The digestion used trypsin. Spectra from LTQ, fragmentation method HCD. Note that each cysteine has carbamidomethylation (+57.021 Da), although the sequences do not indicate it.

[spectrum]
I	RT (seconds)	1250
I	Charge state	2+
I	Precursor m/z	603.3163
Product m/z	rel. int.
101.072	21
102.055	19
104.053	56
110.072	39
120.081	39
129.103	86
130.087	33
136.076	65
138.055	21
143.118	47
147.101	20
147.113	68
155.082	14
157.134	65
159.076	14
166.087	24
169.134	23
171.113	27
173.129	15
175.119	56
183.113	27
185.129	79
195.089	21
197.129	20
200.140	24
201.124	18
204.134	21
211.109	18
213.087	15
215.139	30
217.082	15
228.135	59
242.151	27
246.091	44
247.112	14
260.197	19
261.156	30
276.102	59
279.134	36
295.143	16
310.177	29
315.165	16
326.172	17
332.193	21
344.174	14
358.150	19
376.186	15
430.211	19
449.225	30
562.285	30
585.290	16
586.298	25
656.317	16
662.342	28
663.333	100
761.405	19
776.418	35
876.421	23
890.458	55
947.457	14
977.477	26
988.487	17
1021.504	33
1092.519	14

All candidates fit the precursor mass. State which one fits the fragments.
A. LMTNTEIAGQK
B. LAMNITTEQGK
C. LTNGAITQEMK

The peptide is LAMNITTEQGK (B).

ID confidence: confident
Marked peaks: 101.072 immonium Q, 102.055 immonium E, 104.053 immonium M, 129.103 y1-H2O, 130.087 y1-NH3, 147.113 y1, 157.134 a2, 185.129 b2, 204.134 y2, 315.165 y3-NH3, 332.193 y3, 430.211 b4, 562.285 y5, 663.333 y6, 776.418 y7, 890.458 y8, 1021.504 y9